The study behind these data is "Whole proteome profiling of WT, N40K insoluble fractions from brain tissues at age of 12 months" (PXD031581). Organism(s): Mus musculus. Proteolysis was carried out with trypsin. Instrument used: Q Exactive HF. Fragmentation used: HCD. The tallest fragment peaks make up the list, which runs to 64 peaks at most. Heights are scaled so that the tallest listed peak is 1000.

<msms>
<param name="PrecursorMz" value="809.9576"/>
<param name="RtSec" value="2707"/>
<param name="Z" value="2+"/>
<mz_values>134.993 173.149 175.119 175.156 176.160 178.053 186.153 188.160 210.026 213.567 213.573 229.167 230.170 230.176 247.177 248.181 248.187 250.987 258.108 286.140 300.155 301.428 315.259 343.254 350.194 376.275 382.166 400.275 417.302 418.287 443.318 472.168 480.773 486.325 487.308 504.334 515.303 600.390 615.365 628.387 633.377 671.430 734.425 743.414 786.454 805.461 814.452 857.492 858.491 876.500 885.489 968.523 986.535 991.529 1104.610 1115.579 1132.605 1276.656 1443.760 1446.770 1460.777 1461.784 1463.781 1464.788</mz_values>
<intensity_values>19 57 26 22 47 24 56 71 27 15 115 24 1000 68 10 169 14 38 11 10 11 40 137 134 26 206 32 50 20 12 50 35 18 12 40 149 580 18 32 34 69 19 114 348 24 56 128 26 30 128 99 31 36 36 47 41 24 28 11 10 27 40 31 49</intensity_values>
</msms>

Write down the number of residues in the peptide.
Residue count: 11.

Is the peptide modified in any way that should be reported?
Modified: yes (a TMT 6/10/11-plex tag on the N-terminus and a TMT 6/10/11-plex tag on K11).

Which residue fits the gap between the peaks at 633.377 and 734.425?
The step is 101.048; threonine (T) has residue mass 101.048 and matches it.

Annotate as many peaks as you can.
mz,ion
376.275,y1
504.334,y2
633.377,y3
734.425,y4
805.461,y5
876.500,y6
991.529,y7
1104.610,y8
1276.656,y10
343.254,b1
400.275,b2
515.303,b3
628.387,b4
743.414,b5
814.452,b6
885.489,b7
986.535,b8
1115.579,b9
486.325,y2-18
615.365,y3-18
858.491,y6-18
968.523,b8-18
315.259,a1
487.308,a3
600.390,a4
786.454,a6
857.492,a7
258.108,int(EQ)
286.140,int(GDI)
300.155,int(IDA)
230.170,intact tag

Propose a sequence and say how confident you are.
[+229.1629]-LGDIDAATEQK[+229.1629] (confident)

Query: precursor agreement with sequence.
The theoretical value, m/z 809.9562, yields a relative error of +1.7 ppm.

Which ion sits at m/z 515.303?
m/z 515.303 = b3; the first 3 residues (LGD), charge 1+.

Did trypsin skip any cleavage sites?
Missed sites: 0.